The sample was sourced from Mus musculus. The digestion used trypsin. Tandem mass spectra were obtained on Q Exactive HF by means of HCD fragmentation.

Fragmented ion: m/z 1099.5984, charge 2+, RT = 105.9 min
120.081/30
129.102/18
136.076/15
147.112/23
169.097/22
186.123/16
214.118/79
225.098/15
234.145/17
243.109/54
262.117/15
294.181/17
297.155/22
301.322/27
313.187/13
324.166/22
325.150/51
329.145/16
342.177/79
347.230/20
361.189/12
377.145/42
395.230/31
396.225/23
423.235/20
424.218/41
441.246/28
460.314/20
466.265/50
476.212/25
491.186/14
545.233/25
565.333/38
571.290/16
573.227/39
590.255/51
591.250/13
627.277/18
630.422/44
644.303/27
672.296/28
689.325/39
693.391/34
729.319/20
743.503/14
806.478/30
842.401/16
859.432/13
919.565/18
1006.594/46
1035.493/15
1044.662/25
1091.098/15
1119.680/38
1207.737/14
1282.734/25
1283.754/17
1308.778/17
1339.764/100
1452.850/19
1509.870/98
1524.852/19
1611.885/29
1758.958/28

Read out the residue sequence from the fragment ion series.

Precursor: m/z 1099.5984; charge: 2+; neutral mass: 2197.182 Da.

Reading from the C-terminal end, the y series starts at water plus a proton (19.018):
y1 147.112: +128.094 = K
y2 294.181: +147.069 = F
y3 395.230: +101.049 = T
y4 466.265: +71.035 = A
y5 565.333: +99.068 = V
y6 693.391: +128.058 = Q
y7 806.478: +113.087 = L/I
y8 919.565: +113.087 = L/I
y9 1006.594: +87.029 = S
y10 1119.680: +113.086 = L/I
y11 1282.734: +163.054 = Y
y12 1339.764: +57.030 = G
y13 1452.850: +113.086 = L/I
y14 1509.870: +57.020 = G
Final y -> MH+: 688.32 = a stretch of undetermined residues

Series: b; read from: N-terminus; start: a proton (1.007):
b2 214.118: +213.111 = possibly G + R, or N + V
b3 361.189: +147.071 = F
b4 476.212: +115.023 = D
b5 590.255: +114.043 = N
b6 689.325: +99.070 = V
b8 859.432: +170.107 = possibly A + V, or G + L/I

From these steps alone: [213.111 Da]FDNVGLGYLSLLQVATFK. L = Leu or Ile.

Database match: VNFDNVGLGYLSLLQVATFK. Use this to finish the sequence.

The gap of 213.111 is VN, calculated 213.111.
Total: 2197.178 Da calculated, 2197.182 Da from the precursor.

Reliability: 99%
Fragment matches: 120.081 [Imm-F]; 129.102 [y1-H2O]; 136.076 [Imm-Y]; 147.112 [y1]; 186.123 [a2]; 214.118 [b2]; 262.117 [internal NF]; 294.181 [y2]; 329.145 [internal DNV]; 361.189 [b3]; 377.145 [internal NFD]; 395.230 [y3]; 466.265 [y4]; 476.212 [b4]; 491.186 [internal NFDN]; 565.333 [y5]; 573.227 [b5-NH3]; 590.255 [b5]; 672.296 [b6-NH3]; 689.325 [b6]; 693.391 [y6]; 729.319 [b7-NH3]; 806.478 [y7]; 842.401 [b8-NH3]; 859.432 [b8]; 919.565 [y8]; 1006.594 [y9]; 1091.098 [prec-NH3(2+)]; 1119.680 [y10]; 1282.734 [y11]; 1339.764 [y12]; 1452.850 [y13]; 1509.870 [y14]